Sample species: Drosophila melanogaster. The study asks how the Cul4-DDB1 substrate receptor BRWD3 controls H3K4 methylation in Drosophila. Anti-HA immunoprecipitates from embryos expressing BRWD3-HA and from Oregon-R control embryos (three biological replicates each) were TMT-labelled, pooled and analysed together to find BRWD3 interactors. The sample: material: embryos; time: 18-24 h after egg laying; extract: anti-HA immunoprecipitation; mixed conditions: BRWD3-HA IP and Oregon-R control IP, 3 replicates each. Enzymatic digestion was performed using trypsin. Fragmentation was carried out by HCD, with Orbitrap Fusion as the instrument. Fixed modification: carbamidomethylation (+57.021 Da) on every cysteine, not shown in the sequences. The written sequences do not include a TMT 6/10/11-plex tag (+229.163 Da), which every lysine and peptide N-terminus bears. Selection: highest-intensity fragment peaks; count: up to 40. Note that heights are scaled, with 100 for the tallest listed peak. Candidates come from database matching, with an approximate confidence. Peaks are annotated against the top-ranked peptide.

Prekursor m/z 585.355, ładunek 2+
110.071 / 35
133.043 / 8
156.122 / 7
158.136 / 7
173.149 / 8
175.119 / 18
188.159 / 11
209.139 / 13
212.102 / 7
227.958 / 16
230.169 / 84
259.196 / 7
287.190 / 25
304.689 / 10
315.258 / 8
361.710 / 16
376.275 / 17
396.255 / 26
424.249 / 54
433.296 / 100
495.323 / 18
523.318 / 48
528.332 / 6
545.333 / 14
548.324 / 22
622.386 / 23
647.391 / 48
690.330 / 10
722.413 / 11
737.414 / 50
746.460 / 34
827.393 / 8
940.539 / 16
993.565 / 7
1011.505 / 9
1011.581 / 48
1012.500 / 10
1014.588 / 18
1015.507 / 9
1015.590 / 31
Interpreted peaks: y1 at 376.275 | y2 at 433.296 | y3 at 548.324 | y4 at 647.391 | y5 at 746.460 | b1 at 287.190 | b2 at 424.249 | b3 at 523.318 | b4 at 622.386 | b5 at 737.414 | a1 at 259.196 | a2 at 396.255 | a3 at 495.323 | imm H at 110.071 | intact tag at 230.169
Top candidate: GHVVDGK, 0.99
PTMs: only the fixed ones
Calculated mass: 1168.6970 Da
Cleavages seen: 6 of 6
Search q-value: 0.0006
Protein: Apolipophorins (apolpp, Q9V496)
Residues: 2788-2794
Protein's organism: Drosophila melanogaster